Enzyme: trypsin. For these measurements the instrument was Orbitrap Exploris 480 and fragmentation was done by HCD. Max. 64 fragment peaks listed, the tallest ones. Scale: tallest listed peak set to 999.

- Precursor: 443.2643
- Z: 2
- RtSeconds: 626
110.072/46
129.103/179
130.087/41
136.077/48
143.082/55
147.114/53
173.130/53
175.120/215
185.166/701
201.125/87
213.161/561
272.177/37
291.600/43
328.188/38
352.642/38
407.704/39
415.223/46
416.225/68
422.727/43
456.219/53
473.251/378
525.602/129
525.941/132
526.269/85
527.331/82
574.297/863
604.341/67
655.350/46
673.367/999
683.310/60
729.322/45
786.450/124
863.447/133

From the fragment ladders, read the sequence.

The precursor ion (m/z 443.2643, charge 2+) has a neutral mass of 884.514 Da.

y series (read from the C-terminus; start 19.018, water plus a proton):
y1 175.120: +156.102 = R
y(n) 416.225: +241.105 = residues not identified by this step
y(n) 473.251: +57.026 = G
y(n) 574.297: +101.046 = T
y(n) 673.367: +99.070 = V
y(n) 786.450: +113.083 = L/I
From the last y ion up to MH+: 99.07 = V

What the steps support is VLVTG[241.105]R; they leave the rest open. L = Leu or Ile.

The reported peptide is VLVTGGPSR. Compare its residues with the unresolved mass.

- GPS: calculated 241.106, observed 241.105
The peptide's calculated mass is 884.508 Da.

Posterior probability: 99%
Identified fragments: 175.120: y1; 416.225: y4; 473.251: y5; 574.297: y6; 673.367: y7; 786.450: y8; 213.161: b2; 456.219: y5-NH3; 655.350: y7-H2O; 185.166: a2; 173.130: VT-CO internal; 201.125: VT internal